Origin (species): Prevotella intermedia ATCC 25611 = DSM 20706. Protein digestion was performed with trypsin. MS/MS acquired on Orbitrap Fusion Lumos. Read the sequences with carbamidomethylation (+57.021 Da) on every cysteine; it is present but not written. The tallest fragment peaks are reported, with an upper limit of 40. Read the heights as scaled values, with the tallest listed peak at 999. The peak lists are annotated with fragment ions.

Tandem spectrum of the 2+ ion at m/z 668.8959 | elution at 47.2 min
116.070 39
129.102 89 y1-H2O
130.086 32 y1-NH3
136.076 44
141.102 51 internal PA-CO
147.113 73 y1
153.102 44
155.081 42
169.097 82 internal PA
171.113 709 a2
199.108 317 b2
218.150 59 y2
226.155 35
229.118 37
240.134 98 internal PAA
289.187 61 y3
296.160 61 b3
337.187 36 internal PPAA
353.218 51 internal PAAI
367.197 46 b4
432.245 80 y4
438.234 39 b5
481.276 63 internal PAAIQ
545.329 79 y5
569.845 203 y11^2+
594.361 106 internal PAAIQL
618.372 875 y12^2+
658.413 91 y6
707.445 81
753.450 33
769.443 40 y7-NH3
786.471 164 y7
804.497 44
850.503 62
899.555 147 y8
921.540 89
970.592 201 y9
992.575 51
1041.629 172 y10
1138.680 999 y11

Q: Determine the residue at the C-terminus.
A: K, that is, lysine.

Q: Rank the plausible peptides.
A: {"TPPAAIQLLE(+14.02)AAK": "90%"}